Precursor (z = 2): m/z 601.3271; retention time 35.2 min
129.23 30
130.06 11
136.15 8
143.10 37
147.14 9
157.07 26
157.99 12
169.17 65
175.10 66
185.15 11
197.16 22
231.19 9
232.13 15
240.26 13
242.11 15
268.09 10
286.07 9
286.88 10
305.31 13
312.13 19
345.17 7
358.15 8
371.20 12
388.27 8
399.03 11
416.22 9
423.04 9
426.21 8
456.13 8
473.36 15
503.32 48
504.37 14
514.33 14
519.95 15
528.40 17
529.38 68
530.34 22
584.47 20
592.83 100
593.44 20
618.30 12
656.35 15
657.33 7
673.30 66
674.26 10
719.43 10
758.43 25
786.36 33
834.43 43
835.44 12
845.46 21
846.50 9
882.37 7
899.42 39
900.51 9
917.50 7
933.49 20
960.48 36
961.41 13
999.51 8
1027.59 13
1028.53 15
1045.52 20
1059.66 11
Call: RQC[Carbamidomethyl]LDLLQR
Reliability: 0.99
Calculated monoisotopic mass: 1200.6397 Da | Explained intensity: 38% | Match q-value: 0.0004 | Measured neutral mass: 1200.640 Da | Residues the ladder does not order: C3-D5
Ion assignments:
y1 175.10
y3 416.22
y4 529.38
y7 917.50
y8 1045.52
b5 673.30
b6 786.36
b7 899.42
b8 1027.59
y1-H2O 157.07
y8-NH3 1028.53
b2-NH3 268.09
b5-NH3 656.35
b7-NH3 882.37
a1 129.23
a8 999.51
b8++ or y8-H2O++ 514.33
y4 isotope 530.34
b5-NH3 isotope 657.33
b5 isotope 674.26
b7 isotope 900.51

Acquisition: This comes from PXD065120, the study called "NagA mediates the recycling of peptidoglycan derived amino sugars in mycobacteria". Sample organism: Mycolicibacterium smegmatis. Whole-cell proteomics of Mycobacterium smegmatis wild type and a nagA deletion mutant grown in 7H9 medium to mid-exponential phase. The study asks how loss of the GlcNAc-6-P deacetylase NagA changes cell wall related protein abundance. Sample details: material: whole cells; medium: Middlebrook 7H9; time: mid-exponential phase (OD600 0.8); genotype: wild type. Proteolysis: trypsin. For these measurements the instrument was Orbitrap Fusion. Fragment tolerance: 0.5 m/z.